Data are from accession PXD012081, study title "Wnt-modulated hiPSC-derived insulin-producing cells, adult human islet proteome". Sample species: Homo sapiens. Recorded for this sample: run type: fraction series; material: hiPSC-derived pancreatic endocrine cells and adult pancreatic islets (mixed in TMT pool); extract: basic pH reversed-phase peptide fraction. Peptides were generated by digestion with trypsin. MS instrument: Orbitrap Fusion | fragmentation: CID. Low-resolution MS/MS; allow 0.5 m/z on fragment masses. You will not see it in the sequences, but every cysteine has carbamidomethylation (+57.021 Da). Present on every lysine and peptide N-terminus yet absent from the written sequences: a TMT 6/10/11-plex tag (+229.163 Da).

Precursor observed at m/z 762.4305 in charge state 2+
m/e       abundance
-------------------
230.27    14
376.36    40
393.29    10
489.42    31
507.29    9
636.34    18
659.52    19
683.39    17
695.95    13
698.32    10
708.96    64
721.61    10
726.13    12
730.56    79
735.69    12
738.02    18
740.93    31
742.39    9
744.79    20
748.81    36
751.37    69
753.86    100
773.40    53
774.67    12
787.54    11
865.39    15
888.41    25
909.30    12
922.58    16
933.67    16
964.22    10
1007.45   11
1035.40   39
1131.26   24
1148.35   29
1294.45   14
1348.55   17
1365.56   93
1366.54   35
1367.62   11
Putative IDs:
1. YNEDNGIIK (very high, 99%)
Mods: only the fixed ones
Molecular formula: C62[13C]8H112N14[15N]2O21
Theoretical neutral mass: 1522.8397 Da
Precursor error: +4.4 ppm
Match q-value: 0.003
From protein: Large ribosomal subunit protein uL4 (RPL4, P36578)
Protein's organism: Homo sapiens
Observed mass: 1522.846 Da
Fragment annotation: parent-H2O^2 (753.86), b4 (751.37), y5 (773.40), y1 (376.36), b7 (1035.40), y2 (489.42), b8 (1148.35), y6 (888.41), y4 (659.52), b3 (636.34), b6 (922.58), b5 (865.39), a7 (1007.45), b1 (393.29), b2 (507.29)